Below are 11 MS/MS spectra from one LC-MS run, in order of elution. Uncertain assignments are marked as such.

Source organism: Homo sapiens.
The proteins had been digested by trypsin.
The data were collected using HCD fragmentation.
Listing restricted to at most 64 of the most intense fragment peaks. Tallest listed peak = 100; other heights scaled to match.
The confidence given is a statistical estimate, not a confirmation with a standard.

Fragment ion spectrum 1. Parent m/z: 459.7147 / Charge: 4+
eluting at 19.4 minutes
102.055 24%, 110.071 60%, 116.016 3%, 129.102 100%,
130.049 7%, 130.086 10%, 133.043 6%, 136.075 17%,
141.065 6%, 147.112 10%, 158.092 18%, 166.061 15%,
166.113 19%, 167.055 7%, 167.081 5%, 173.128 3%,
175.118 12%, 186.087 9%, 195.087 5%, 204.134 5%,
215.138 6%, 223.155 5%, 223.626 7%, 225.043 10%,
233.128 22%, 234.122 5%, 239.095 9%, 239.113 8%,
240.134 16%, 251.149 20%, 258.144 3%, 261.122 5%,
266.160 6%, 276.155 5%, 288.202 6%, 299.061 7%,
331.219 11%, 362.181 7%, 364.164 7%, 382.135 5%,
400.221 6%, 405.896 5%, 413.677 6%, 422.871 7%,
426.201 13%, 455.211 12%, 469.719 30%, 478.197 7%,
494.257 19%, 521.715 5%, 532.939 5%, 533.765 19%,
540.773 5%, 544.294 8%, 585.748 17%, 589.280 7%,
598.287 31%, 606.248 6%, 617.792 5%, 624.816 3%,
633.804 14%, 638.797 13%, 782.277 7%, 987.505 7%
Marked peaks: -
Top candidate: unassigned

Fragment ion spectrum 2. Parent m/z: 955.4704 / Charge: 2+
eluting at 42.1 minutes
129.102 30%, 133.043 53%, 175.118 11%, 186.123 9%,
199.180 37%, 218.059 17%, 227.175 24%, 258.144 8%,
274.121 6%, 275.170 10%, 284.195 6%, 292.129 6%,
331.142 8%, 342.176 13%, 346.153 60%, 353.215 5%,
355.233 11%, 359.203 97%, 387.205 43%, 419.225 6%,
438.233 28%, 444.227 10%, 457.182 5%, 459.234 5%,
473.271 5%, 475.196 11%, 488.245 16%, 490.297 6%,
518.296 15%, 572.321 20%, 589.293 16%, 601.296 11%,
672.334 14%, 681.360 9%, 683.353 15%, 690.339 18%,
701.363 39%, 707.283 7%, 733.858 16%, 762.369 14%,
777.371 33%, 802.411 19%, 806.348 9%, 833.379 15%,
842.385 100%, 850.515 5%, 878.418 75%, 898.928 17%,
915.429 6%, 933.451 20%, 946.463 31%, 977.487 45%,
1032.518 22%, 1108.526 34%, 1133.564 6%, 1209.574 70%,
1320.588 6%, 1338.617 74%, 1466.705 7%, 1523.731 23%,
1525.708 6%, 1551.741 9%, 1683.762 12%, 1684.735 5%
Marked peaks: 133.04 [imm(C(cam))]; 175.12 [y1]; 186.12 [int GK]; 199.18 [a2]; 218.06 [int C(+57.02)G]; 227.18 [b2]; 258.14 [int KE]; 274.12 [int LC(+57.02)]; 331.14 [int LC(+57.02)G]; 342.18 [y3-NH3]; 346.15 [int C(+57.02)GK]; 359.20 [y3]; 387.21 [b3]; 444.23 [b4]; 459.23 [int LC(+57.02)GK]; 475.20 [int C(+57.02)GKE]; 488.25 [y4]; 572.32 [b5]; 589.29 [y5]; 672.33 [y6-H2O]; 683.35 [b6-H2O]; 690.34 [y6]; 701.36 [b6]; 733.86 [y13 2+]; 762.37 [y14 2+]; 777.37 [y7]; 802.41 [b7]; 833.38 [y15-H2O 2+]; 842.39 [y15 2+]; 878.42 [y8]; 898.93 [y16 2+]; 933.45 [b8]; 946.46 [p-H2O 2+]; 977.49 [y9]; 1032.52 [b9]; 1108.53 [y10]; 1133.56 [b10]; 1209.57 [y11]; 1338.62 [y12]; 1466.71 [y13]; 1523.73 [y14]; 1551.74 [b14]; 1683.76 [y15]
Top candidate: LLC(+57.02)GKETMVTSTTEPSR
P(correct): 99%
Not ruled out: none found
Calculated mass: 1908.9285 Da | Intensity explained: 86% | Organism: Homo sapiens

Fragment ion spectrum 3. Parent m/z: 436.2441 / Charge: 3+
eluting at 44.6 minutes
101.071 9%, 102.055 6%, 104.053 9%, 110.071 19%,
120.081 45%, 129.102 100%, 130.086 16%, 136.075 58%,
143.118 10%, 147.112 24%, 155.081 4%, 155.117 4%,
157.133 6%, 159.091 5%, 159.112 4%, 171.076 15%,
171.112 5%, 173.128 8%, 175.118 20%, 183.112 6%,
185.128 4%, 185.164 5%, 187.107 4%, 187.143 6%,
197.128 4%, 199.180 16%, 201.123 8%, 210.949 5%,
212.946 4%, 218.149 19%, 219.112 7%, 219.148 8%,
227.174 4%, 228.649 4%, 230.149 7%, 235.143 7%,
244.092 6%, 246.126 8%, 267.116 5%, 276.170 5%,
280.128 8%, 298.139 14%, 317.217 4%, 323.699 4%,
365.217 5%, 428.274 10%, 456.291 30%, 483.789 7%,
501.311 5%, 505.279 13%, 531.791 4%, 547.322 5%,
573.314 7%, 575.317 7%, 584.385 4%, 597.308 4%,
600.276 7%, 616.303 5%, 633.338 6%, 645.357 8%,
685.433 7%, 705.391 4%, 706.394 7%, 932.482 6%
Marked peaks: 101.07 [imm(Q)]; 102.06 [imm(E)]; 104.05 [imm(M)]; 120.08 [imm(F)]; 129.10 [y1-H2O]; 130.09 [y1-NH3]; 147.11 [y1]; 159.11 [y3 2+]; 201.12 [y2-NH3]; 218.15 [y2]; 219.15 [a2]; 317.22 [y3]; 505.28 [y5]; 547.32 [a5]; 575.32 [b5]; 633.34 [y6]; 932.48 [y9]
Top candidate: VFKEAVQGMVAK
P(correct): 99%
Not ruled out: none found
Calculated mass: 1305.7115 Da | Intensity explained: 42% | Organism: Homo sapiens

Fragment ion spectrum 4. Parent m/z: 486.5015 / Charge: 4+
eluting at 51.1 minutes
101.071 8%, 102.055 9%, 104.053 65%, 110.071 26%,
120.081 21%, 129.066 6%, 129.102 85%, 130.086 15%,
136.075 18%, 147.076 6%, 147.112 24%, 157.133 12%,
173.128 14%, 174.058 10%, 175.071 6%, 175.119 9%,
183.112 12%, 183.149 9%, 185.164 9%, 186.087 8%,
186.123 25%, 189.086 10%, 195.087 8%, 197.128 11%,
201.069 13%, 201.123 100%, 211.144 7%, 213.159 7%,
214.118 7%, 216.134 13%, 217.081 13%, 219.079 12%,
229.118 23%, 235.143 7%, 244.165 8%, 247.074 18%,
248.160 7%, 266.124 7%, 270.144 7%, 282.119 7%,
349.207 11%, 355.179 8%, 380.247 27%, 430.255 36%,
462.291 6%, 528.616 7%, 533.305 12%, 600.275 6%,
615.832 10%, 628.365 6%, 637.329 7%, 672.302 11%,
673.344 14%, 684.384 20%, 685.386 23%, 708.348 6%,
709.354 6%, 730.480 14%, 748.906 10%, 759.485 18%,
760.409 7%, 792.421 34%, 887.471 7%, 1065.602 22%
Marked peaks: 101.07 [imm(Q)]; 102.06 [imm(E)]; 104.05 [imm(M)]; 110.07 [imm(H)]; 129.10 [y1-H2O]; 130.09 [y1-NH3]; 147.11 [y1]; 219.08 [a2]; 247.07 [b2]; 248.16 [y2]; 349.21 [y3]; 462.29 [y4]; 528.62 [y14 3+]; 533.31 [y9 2+]; 684.38 [y12 2+]; 748.91 [y13 2+]; 792.42 [y14 2+]; 1065.60 [y9]
Top candidate: MDLSESSKPLQQHLTTK
P(correct): 99%
Not ruled out: none found
Calculated mass: 1941.9830 Da | Intensity explained: 39% | Organism: Homo sapiens

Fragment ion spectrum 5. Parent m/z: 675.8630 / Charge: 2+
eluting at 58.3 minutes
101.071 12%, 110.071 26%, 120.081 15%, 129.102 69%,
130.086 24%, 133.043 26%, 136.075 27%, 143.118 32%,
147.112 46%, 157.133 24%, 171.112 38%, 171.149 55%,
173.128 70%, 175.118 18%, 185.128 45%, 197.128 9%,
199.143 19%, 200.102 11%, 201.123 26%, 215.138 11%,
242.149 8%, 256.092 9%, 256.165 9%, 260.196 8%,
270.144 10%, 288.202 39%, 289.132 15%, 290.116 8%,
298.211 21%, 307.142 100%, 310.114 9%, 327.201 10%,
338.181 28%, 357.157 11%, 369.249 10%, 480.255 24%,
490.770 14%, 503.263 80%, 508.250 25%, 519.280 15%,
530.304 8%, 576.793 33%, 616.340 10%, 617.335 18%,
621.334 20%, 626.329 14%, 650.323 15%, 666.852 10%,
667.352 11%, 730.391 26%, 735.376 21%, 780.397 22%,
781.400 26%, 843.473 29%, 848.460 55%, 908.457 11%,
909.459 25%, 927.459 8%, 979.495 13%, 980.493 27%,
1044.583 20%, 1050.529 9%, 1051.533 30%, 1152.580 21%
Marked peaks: 110.07 [imm(H)]; 129.10 [y1-H2O]; 130.09 [y1-NH3]; 133.04 [imm(C(cam))]; 147.11 [y1]; 171.15 [a2]; 197.13 [int PV]; 199.14 [b2]; 289.13 [y2-H2O]; 290.12 [y2-NH3]; 307.14 [y2]; 310.11 [int DGH]; 357.16 [int PVC(+57.02)]; 480.26 [a5]; 490.77 [y8 2+]; 503.26 [y4]; 508.25 [b5]; 519.28 [y9 2+]; 576.79 [y10 2+]; 621.33 [b6]; 626.33 [y11 2+]; 666.85 [p-H2O 2+]; 667.35 [p-NH3 2+]; 730.39 [y6]; 735.38 [b7]; 843.47 [y7]; 848.46 [b8]; 1044.58 [b10]; 1152.58 [y10]
Top candidate: VVDGHLNLPVC(+57.02)K
P(correct): 99%
Not ruled out: none found
Calculated mass: 1349.7126 Da | Intensity explained: 54% | Organism: Homo sapiens

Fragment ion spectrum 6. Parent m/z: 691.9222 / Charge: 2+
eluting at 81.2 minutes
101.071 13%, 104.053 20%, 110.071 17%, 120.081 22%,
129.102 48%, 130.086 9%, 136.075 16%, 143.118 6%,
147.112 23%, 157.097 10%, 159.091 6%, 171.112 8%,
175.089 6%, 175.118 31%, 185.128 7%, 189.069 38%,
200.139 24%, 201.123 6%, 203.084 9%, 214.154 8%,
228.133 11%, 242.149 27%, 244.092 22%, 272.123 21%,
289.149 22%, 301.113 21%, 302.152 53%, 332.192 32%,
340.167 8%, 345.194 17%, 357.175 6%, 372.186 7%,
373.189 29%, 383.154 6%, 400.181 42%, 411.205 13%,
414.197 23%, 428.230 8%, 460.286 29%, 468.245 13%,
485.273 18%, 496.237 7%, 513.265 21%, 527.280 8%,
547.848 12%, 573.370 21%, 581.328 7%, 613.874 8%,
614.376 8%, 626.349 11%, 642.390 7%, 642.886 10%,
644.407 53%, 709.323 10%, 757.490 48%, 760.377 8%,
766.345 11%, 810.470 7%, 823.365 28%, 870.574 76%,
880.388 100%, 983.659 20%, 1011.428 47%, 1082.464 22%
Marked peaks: 101.07 [imm(Q)]; 129.10 [a2]; 130.09 [y1-NH3]; 147.11 [y1]; 157.10 [b2]; 272.12 [b3]; 301.11 [int GDQ]; 332.19 [y3]; 357.18 [int DQI]; 372.19 [a4]; 383.15 [b4-NH3]; 400.18 [b4]; 414.20 [int GDQI]; 460.29 [y4]; 485.27 [a5]; 496.24 [b5-NH3]; 513.27 [b5]; 547.85 [y10-NH3 2+]; 573.37 [y5]; 613.87 [y11 2+]; 614.38 [y11 2+ 13C]; 626.35 [b6]; 642.39 [y12 2+]; 642.89 [y12 2+ 13C]; 644.41 [y6]; 757.49 [y7]; 810.47 [b8]; 870.57 [y8]; 983.66 [y9]
Top candidate: VGDQILLAIKGQK
P(correct): 99%
Not ruled out: none found
Calculated mass: 1381.8293 Da | Intensity explained: 47% | Organism: Homo sapiens

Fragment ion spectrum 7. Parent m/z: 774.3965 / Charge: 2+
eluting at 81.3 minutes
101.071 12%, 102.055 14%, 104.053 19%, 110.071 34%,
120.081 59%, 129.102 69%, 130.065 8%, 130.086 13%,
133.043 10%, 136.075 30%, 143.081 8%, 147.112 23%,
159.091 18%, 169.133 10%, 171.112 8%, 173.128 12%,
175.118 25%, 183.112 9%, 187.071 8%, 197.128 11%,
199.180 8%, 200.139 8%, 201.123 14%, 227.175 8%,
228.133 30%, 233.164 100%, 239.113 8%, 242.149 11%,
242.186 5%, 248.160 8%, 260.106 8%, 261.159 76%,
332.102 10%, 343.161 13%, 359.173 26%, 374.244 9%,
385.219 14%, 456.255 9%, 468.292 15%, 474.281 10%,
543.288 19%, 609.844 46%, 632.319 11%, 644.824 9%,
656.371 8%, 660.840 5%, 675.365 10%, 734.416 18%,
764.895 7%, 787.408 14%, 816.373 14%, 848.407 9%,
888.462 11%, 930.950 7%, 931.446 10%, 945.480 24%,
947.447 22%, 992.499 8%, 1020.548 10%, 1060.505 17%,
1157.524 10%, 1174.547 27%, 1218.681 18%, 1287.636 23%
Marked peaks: 104.05 [imm(M)]; 110.07 [imm(H)]; 120.08 [imm(F)]; 129.10 [y1-H2O]; 130.09 [y1-NH3]; 147.11 [y1]; 173.13 [int LS-CO]; 183.11 [int LS-H2O]; 199.18 [int IL-CO]; 200.14 [int LN-CO]; 201.12 [int LS]; 227.18 [int IL]; 228.13 [int LN]; 233.16 [a2]; 239.11 [int HT]; 248.16 [y2]; 261.16 [b2]; 343.16 [int LND]; 374.24 [b3]; 385.22 [y3]; 456.26 [y4]; 543.29 [y5]; 656.37 [y6]; 787.41 [y7]; 888.46 [y8]; 945.48 [y9]; 1060.51 [y10]; 1157.52 [y11-NH3]; 1174.55 [y11]; 1287.64 [y12]
Top candidate: FILNDGTMLSAHTK
P(correct): 99%
Not ruled out: none found
Calculated mass: 1546.7814 Da | Intensity explained: 61% | Organism: Homo sapiens

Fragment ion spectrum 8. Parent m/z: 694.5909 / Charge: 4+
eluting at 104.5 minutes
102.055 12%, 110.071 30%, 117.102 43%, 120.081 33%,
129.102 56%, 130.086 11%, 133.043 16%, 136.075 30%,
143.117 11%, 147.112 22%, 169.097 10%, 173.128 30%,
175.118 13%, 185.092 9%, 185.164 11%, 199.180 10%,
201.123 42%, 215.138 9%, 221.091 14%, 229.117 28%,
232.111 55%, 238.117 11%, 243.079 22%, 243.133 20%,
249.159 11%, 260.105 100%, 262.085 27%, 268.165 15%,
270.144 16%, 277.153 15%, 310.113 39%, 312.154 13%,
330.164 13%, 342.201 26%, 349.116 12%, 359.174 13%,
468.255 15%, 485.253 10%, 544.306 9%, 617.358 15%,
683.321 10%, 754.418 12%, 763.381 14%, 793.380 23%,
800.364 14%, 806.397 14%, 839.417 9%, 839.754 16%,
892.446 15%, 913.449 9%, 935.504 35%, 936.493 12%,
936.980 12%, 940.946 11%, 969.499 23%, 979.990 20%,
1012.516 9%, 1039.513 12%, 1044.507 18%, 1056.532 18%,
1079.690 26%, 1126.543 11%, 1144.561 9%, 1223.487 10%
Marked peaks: 102.06 [imm(E)]; 110.07 [imm(H)]; 129.10 [y1-H2O]; 130.09 [y1-NH3]; 133.04 [imm(C(cam))]; 147.11 [y1]; 232.11 [a2]; 260.11 [b2]; 312.15 [int VET-H2O]; 330.16 [int VET]; 359.17 [b3]; 617.36 [y6]; 754.42 [y7]; 763.38 [y22 3+]; 806.40 [y23 3+]; 839.42 [y24 3+]; 839.75 [y24 3+ 13C]; 979.99 [y19 2+]; 1044.51 [y20 2+]; 1144.56 [y22 2+]
Top candidate: VC(+57.02)VETVESGAMTKDLAGC(+57.02)IHGLSNVK
P(correct): 90%
Not ruled out: none found
Calculated mass: 2774.3401 Da | Intensity explained: 37% | Organism: Homo sapiens

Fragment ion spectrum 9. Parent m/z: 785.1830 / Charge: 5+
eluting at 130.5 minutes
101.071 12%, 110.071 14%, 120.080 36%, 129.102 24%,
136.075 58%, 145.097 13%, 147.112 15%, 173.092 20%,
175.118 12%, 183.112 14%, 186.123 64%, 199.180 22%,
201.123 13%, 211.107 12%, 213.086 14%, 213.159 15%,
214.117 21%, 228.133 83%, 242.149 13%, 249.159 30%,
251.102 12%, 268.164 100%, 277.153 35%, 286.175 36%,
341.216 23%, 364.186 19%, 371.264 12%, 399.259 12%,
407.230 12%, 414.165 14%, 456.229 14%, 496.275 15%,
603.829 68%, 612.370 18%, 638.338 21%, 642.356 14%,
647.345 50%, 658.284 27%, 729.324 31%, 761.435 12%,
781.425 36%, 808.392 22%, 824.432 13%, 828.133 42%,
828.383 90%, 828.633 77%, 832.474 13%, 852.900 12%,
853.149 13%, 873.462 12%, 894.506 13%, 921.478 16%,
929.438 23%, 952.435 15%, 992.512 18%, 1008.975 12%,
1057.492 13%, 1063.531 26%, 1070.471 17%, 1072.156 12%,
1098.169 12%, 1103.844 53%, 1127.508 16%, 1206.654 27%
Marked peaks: 101.07 [imm(Q)]; 110.07 [imm(H)]; 145.10 [a2]; 173.09 [b2]; 175.12 [y1]; 268.16 [b3-H2O]; 286.18 [b3]; 341.22 [int LLN]; 371.26 [a4]; 399.26 [b4]; 456.23 [y4]; 496.28 [b5-NH3]; 612.37 [b6]; 658.28 [y6]; 729.32 [y7]; 929.44 [y9]; 1057.49 [y10]; 1103.84 [y31 3+]
Top candidate: ATLLNVPDLSDSIHSANASERDDISEIQSLASDHSGR picked at isotope +1
P(correct): 90%
Not ruled out: none found
Calculated mass: 3919.8784 Da | Intensity explained: 27% | Organism: Homo sapiens

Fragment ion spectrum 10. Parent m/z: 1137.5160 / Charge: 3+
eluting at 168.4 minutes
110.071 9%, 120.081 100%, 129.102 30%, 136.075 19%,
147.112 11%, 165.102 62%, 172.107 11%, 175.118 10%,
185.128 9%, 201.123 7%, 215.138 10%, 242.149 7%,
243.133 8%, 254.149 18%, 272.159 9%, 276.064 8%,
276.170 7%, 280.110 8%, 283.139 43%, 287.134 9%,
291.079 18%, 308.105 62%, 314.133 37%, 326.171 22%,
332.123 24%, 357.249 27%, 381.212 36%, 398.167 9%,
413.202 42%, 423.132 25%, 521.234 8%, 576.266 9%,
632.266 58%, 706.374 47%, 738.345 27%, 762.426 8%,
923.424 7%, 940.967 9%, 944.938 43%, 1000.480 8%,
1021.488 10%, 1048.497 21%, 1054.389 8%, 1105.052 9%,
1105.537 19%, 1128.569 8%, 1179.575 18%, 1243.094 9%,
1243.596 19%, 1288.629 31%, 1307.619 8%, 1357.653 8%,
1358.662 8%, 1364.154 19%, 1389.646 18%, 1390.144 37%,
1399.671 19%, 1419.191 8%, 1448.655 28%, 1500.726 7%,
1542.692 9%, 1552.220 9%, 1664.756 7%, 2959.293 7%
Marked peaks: 120.08 [imm(F)]; 129.10 [y1-H2O]; 136.08 [imm(Y)]; 147.11 [y1]; 201.12 [y2-NH3]; 280.11 [a2]; 308.11 [b2]; 326.17 [int PLD]; 381.21 [y3]; 423.13 [b3]; 706.37 [y6]; 1048.50 [y18 2+]; 1105.05 [y19 2+]; 1243.09 [y21 2+]; 1243.60 [y21 2+ 13C]; 1288.63 [y11]; 1307.62 [y22 2+]; 1364.15 [y23 2+]; 1448.66 [y12]; 1552.22 [y26 2+]
Top candidate: FC(+57.02)DTC(+57.02)LQ(+0.98)EFLSEGVFKC(+57.02)PEDQLPLDYAK
P(correct): 65%
Not ruled out: FC(+57.02)DTC(+57.02)LQEFLSEGVFKC(+57.02)PEDQLPLDYAK picked at isotope +1 25%
Either deamidation, or the instrument picked a heavier isotope.
Organism: Homo sapiens

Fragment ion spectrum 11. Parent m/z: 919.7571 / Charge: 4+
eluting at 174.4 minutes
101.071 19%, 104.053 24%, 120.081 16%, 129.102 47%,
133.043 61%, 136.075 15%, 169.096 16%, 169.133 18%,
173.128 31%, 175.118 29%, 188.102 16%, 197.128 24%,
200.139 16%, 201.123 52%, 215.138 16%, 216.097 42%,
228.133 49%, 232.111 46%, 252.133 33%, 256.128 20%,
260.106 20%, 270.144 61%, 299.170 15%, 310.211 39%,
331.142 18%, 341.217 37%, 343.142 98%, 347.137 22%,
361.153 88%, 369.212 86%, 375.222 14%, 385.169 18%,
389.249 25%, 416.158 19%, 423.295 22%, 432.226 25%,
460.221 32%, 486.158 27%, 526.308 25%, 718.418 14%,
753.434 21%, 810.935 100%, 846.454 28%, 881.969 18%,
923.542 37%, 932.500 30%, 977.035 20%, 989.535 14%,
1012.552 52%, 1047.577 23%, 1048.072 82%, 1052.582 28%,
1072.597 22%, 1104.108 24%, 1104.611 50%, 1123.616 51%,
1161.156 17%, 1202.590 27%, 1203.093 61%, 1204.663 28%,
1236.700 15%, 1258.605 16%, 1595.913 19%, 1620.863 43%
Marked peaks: 101.07 [imm(Q)]; 120.08 [imm(F)]; 133.04 [imm(C(cam))]; 173.13 [a2]; 175.12 [y1]; 201.12 [b2]; 256.13 [int PAS]; 310.21 [int PVL]; 341.22 [int LNL]; 343.14 [b3-H2O]; 347.14 [int SC(+57.02)V]; 361.15 [b3]; 385.17 [int PASE]; 389.25 [y3]; 423.30 [int PVLI]; 432.23 [a4]; 460.22 [b4]; 526.31 [y4]; 753.43 [y6]; 810.94 [y15 2+]; 846.45 [y16 2+]; 881.97 [y17 2+]; 923.54 [y8]; 932.50 [y18 2+]; 1052.58 [y9]; 1072.60 [y30 3+]; 1123.62 [y10]; 1236.70 [y11]; 1620.86 [y15]
Top candidate: LSC(+57.02)VPVLIFANKQDLLTAAPASEIAEGLNLHTIR picked at isotope +1
P(correct): 90%
Not ruled out: none found
Calculated mass: 3673.9866 Da | Intensity explained: 50% | Organism: Homo sapiens